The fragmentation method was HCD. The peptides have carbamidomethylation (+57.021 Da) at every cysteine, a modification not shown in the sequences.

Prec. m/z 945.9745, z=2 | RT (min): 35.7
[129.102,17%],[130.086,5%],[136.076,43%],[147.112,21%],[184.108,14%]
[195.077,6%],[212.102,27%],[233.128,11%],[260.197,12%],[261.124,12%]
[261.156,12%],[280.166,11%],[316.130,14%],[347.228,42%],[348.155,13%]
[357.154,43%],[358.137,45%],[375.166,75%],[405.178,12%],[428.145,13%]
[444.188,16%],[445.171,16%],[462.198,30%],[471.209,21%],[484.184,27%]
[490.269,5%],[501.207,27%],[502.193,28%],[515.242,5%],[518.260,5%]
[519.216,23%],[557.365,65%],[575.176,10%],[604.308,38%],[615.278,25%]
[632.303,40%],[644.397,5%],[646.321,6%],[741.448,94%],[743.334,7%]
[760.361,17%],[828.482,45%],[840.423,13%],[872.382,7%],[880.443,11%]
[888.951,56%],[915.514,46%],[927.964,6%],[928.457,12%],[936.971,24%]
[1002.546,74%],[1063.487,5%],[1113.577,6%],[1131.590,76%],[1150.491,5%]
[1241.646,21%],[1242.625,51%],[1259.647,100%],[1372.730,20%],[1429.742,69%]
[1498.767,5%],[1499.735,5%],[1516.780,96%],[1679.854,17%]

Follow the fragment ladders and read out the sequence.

Neutral precursor mass: 1889.934 Da, from m/z 945.9745 at charge 2+.

y series | from C-terminus | start H2O + H+ (19.018):
y1 147.112: +128.094 = K
y2 260.197: +113.085 = L/I
y3 347.228: +87.031 = S
y5 557.365: +210.137 = a gap that could be L/I + P
y6 644.397: +87.032 = S
y7 741.448: +97.051 = P
y8 828.482: +87.034 = S
y9 915.514: +87.032 = S
y10 1002.546: +87.032 = S
y11 1131.590: +129.044 = E
y12 1259.647: +128.057 = Q
y13 1372.730: +113.083 = L/I
y14 1429.742: +57.012 = G
y15 1516.780: +87.038 = S
y16 1679.854: +163.074 = Y
The gap from the last y ion to the whole peptide (MH+) is 211.09, which corresponds to a gap that could be N + P

The b ions, taken from the N-terminus, build up from a proton (1.007):
b2 212.102: +211.095 = a gap that could be N + P
b3 375.166: +163.064 = Y
b4 462.198: +87.032 = S
b5 519.216: +57.018 = G
b6 632.303: +113.087 = L/I
b7 760.361: +128.058 = Q
b? 1150.491: +390.130 = a gap of unknown composition

The steps fix [gap 211.095]YSGLQESSSPS[gap 210.137]SLK, where a mass stands for residues that they leave open. L is written for L/I.

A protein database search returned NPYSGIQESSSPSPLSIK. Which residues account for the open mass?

- NP: calculated 211.096, observed 211.095
- PL: calculated 210.137, observed 210.137
Whole peptide: calculated 1889.937 Da, measured 1889.934.

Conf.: 99%
Fragment annotation: y12 = 1259.647 | y15 = 1516.780 | y7 = 741.448 | y11 = 1131.590 | b3 = 375.166 | y10 = 1002.546 | y14 = 1429.742 | y5 = 557.365 | y17^2 = 888.951 | y12-NH3 = 1242.625 | y9 = 915.514 | y8 = 828.482 | b3-NH3 = 358.137 | imm Y = 136.076 | b3-H2O = 357.154 | y3 = 347.228 | b6 = 632.303 | a6 = 604.308 | b4 = 462.198 | b5-NH3 = 502.193 | b5-H2O = 501.207 | b2 = 212.102 | b6-NH3 = 615.278 | parent-H2O^2 = 936.971 | b5 = 519.216 | y1 = 147.112 | y12-H2O = 1241.646 | y13 = 1372.730 | y16 = 1679.854 | b7 = 760.361 | y1-H2O = 129.102 | b4-NH3 = 445.171 | b4-H2O = 444.188 | a2 = 184.108 | y16^2 = 840.423 | PYS internal = 348.155 | y2 = 260.197 | PYSG internal = 405.178 | PY internal = 261.124 | PY-CO internal = 233.128 | y17-NH3^2 = 880.443 | b8-NH3 = 872.382 | b7-NH3 = 743.334 | y11-H2O = 1113.577 | b2-NH3 = 195.077 | PYSGIQ internal = 646.321 | y6 = 644.397 | y1-NH3 = 130.086 | PYSGI internal = 518.260 | y15-H2O = 1498.767 | b11 = 1150.491